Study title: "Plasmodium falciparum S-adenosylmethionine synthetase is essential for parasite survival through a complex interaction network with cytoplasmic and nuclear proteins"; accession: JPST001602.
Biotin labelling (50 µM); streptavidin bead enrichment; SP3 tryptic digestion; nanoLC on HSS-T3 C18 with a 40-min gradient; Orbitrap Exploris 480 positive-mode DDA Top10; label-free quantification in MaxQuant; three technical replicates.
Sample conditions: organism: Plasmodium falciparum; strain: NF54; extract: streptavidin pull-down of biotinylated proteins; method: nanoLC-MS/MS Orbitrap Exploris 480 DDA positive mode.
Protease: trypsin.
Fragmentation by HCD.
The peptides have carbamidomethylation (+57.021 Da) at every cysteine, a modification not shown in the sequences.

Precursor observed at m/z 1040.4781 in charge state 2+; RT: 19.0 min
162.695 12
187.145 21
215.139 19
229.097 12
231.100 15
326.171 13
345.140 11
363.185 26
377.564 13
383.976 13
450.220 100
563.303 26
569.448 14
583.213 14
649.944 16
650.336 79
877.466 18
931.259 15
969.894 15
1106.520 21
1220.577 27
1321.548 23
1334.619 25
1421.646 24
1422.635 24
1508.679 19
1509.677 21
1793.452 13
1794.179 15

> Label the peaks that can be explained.
363.19 -> y3 +SEK | 450.22 -> y4 +S | 563.30 -> y5 +I | 650.34 -> y6 +S | 877.47 -> y8 +NL | 1220.58 -> y11 +NDN | 1334.62 -> y12 +N | 1421.65 -> y13 +S | 1508.68 -> y14 +S | 215.14 -> b2 +LT | 326.17 -> b3-H2O | 187.15 -> a2 | 231.10 -> internal TE | 345.14 -> internal TEN | 1509.68 -> y14 isotope

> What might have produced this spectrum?
LTENNSSNNDNNLSISSEK
Reliability: 99%